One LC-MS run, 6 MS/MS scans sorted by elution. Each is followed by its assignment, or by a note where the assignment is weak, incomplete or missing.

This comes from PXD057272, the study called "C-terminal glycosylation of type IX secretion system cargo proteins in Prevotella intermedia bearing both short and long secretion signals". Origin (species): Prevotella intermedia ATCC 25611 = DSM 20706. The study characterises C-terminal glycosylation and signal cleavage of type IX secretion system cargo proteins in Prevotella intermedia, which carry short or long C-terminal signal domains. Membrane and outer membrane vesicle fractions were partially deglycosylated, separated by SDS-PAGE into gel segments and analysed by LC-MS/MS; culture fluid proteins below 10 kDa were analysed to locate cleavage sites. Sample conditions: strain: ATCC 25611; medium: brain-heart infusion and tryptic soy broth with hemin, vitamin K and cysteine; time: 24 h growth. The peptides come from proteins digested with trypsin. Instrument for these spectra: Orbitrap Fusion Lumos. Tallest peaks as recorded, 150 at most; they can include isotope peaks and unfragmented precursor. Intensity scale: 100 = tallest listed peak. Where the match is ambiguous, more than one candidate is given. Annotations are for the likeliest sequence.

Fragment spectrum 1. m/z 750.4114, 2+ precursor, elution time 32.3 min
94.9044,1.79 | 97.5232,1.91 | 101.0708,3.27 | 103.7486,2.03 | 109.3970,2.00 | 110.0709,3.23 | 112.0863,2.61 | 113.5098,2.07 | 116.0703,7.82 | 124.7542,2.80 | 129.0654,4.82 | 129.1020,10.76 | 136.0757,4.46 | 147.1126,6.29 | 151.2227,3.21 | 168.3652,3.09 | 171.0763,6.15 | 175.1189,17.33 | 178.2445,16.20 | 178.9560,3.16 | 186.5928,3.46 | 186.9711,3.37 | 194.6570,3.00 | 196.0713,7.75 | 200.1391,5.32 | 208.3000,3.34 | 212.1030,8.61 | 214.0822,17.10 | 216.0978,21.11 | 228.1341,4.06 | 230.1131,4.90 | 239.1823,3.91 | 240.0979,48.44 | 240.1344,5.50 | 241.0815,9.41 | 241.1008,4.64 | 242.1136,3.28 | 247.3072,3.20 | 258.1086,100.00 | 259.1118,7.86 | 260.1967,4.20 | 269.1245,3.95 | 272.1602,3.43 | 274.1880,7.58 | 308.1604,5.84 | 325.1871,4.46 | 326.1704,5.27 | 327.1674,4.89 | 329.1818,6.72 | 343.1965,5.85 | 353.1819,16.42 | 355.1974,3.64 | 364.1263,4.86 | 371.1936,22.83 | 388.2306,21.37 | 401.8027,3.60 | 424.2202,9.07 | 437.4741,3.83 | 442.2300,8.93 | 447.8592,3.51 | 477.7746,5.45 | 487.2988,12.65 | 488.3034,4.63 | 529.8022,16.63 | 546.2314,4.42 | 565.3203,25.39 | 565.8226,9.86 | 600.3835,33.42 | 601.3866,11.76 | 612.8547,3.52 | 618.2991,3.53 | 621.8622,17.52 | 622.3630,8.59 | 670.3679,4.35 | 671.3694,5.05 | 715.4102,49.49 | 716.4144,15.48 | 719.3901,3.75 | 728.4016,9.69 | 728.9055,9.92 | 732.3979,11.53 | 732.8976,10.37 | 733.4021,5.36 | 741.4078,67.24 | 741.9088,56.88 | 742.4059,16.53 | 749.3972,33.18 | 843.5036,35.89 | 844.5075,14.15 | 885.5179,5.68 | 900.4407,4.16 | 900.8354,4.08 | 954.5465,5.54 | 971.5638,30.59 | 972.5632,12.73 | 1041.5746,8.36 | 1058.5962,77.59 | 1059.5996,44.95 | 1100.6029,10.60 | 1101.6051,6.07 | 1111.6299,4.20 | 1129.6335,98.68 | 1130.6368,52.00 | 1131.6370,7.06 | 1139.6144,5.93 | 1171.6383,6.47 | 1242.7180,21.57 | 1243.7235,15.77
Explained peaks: -
Suggested sequence: none found

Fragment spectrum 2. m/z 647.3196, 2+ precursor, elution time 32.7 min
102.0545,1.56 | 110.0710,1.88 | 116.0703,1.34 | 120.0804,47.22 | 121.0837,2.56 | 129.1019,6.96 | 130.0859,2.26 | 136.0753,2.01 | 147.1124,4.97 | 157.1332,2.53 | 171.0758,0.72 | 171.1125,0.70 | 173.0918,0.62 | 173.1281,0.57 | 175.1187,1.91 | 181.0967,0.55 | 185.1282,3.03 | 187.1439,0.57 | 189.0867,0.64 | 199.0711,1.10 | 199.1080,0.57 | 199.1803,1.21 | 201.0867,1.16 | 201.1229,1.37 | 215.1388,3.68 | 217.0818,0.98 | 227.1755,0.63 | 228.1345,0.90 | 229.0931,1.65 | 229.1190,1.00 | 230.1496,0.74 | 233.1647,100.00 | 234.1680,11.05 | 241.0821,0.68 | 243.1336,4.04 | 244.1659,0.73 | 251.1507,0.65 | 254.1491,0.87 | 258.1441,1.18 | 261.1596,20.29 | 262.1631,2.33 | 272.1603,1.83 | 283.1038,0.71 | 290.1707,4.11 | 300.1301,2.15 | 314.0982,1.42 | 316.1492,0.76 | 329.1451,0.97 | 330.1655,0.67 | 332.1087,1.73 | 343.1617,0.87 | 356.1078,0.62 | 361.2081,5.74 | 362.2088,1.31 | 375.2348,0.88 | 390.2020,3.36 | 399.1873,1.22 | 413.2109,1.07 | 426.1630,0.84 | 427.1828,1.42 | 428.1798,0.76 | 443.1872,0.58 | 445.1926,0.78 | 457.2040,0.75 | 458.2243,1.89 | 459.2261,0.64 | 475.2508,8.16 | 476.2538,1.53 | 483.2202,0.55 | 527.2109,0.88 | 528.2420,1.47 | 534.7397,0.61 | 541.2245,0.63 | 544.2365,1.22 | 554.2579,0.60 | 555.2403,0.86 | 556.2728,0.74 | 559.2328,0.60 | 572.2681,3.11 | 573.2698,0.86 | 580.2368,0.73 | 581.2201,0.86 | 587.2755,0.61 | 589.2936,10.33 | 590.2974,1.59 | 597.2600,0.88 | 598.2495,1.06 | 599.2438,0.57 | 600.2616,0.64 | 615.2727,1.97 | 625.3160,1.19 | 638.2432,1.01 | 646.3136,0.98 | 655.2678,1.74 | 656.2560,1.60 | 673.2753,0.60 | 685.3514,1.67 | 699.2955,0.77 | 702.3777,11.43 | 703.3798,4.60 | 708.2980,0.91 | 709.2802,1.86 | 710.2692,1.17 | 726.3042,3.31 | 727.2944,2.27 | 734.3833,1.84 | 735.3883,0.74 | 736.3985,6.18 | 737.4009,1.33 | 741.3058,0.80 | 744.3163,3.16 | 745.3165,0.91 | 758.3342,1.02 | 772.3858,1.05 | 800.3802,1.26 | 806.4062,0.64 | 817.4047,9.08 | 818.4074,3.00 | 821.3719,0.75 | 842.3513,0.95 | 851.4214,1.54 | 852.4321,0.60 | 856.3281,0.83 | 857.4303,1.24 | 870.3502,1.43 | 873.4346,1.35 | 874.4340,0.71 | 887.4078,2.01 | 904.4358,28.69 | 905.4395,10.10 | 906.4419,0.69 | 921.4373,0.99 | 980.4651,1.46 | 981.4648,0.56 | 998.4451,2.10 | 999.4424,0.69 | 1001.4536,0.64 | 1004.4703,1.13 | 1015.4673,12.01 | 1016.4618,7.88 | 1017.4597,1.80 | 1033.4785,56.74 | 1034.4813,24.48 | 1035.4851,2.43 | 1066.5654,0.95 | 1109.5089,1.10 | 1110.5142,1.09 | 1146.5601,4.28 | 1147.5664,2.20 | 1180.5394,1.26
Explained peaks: -
Suggested sequence: no reliable match

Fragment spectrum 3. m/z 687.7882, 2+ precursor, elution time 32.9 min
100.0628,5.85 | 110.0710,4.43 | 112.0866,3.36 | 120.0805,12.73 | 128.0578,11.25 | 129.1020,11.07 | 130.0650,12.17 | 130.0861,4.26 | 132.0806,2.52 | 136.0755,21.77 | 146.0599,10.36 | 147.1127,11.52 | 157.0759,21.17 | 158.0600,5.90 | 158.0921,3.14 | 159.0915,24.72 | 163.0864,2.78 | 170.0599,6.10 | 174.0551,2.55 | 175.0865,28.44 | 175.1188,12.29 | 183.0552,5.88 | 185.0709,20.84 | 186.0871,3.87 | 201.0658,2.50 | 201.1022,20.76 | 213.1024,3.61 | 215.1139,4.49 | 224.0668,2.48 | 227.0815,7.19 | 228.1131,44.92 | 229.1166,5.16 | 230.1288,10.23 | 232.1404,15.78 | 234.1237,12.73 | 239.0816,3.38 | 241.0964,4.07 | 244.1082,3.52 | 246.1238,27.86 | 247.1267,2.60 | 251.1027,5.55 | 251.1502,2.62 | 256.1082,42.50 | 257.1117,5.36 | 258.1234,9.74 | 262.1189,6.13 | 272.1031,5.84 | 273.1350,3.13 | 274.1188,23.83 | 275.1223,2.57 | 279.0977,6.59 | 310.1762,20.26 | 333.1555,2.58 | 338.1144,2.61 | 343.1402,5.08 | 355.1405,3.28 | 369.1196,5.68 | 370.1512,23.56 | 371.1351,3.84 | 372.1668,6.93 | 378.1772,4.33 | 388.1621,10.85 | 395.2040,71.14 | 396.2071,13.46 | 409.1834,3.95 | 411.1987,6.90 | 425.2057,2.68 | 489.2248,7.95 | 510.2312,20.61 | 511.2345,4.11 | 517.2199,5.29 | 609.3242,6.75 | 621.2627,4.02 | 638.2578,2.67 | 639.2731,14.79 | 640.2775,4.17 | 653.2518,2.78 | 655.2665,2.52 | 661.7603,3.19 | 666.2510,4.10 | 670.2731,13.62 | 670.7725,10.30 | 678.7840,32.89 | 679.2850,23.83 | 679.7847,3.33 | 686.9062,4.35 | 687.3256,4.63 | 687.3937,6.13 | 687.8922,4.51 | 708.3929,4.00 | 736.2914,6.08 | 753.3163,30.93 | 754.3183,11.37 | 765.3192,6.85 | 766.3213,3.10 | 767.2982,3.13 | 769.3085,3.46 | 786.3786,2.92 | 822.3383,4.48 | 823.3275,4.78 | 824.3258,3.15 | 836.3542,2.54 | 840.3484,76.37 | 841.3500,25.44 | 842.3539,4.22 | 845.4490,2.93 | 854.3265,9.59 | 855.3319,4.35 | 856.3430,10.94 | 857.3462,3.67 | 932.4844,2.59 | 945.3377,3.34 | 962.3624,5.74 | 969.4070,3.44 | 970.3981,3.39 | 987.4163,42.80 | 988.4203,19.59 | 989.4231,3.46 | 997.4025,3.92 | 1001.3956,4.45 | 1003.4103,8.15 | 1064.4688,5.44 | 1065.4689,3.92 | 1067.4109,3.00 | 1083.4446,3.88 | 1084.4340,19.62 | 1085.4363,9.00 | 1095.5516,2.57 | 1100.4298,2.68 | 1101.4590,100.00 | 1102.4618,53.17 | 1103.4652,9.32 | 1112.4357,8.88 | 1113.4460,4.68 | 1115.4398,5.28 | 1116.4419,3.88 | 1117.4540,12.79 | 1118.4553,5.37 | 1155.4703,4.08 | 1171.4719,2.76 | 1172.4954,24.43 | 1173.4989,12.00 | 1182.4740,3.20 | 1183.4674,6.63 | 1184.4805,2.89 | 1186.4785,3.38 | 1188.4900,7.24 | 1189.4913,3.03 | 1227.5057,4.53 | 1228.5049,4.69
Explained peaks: -
Suggested sequence: no peptide assigned
Several fragments fit a peptide of similar m/z: YDYSHVAIDYK, charge 2, m/z 687.32; its peaks: y1 147.1127, b2 279.0977, y2 310.1762, y3 425.2057, y5 609.3242, b5 666.2510, y6 708.3929, b6 765.3192, b7 836.3542, y7 845.4490, y8 932.4844, b9 1064.4688, y9 1095.5516

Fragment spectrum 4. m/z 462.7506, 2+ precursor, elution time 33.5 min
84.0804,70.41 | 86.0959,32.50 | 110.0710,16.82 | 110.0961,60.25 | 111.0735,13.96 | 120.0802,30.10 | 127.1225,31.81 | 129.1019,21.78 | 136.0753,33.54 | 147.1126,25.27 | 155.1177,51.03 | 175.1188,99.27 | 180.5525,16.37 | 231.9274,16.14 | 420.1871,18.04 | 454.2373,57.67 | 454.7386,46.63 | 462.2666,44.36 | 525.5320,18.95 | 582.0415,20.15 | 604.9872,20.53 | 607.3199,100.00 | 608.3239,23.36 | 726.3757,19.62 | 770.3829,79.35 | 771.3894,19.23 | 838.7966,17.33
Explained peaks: -
Suggested sequence: unknown

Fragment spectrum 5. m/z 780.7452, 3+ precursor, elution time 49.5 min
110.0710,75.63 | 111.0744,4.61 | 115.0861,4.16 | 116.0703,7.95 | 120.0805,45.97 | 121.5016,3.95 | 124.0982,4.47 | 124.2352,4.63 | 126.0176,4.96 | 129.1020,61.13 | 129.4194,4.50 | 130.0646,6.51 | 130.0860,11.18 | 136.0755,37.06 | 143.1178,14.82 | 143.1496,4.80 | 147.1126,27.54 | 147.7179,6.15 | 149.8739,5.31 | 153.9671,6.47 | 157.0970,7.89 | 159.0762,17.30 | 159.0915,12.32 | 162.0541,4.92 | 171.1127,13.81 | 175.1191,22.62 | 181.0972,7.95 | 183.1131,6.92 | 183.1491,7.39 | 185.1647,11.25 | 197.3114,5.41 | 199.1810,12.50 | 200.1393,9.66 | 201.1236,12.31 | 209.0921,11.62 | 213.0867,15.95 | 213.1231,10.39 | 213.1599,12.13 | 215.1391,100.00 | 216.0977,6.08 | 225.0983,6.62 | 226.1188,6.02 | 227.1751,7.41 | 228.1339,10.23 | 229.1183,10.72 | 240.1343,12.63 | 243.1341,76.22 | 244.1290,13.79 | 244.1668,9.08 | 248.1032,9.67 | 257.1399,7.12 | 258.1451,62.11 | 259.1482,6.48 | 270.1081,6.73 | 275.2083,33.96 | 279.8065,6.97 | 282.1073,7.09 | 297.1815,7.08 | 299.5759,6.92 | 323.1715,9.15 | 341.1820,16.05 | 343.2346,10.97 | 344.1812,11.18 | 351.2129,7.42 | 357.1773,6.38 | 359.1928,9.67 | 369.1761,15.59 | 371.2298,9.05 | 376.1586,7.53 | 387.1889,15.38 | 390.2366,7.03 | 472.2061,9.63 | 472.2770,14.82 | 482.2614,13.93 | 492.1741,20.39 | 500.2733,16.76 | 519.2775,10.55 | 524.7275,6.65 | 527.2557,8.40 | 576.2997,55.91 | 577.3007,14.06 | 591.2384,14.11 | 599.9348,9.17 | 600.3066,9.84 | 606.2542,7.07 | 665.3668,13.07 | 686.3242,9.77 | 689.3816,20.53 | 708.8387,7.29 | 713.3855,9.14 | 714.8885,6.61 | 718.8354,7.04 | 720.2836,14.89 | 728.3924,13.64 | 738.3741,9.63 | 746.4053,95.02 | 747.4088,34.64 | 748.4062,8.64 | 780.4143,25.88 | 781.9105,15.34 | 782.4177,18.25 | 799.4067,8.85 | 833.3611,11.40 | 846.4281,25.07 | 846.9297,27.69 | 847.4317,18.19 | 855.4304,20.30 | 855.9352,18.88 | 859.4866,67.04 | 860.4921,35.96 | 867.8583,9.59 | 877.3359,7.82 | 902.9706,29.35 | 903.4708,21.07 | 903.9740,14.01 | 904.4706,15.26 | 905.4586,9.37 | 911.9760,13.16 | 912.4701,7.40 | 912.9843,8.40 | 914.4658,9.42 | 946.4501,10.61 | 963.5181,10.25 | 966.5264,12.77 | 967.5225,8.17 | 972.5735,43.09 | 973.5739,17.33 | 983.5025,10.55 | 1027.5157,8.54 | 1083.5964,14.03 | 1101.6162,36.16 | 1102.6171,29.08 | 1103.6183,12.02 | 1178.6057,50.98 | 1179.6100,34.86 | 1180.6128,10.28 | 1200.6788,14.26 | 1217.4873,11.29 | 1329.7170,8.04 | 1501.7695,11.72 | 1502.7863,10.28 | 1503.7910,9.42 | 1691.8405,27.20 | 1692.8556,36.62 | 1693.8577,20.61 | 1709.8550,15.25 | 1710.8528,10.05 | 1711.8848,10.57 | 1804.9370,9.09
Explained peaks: -
Suggested sequence: unidentified

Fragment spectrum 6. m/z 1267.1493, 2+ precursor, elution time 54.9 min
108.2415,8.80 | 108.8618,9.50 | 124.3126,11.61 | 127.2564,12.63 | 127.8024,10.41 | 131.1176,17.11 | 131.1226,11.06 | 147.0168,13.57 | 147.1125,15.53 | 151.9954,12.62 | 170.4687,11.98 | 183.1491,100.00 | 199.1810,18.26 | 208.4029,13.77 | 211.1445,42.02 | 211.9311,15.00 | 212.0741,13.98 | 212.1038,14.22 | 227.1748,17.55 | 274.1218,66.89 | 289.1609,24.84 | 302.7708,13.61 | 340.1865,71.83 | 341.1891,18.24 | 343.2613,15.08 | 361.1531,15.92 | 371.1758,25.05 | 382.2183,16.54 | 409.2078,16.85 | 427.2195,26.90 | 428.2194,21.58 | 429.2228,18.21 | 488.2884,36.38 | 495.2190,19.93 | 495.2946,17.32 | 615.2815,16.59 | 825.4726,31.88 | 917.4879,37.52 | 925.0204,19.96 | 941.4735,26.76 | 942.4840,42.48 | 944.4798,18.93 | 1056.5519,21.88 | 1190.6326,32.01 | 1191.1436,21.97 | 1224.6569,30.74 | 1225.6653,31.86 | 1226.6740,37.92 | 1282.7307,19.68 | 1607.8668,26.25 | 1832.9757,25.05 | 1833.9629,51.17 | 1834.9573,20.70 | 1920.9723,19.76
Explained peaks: -
Suggested sequence: unidentified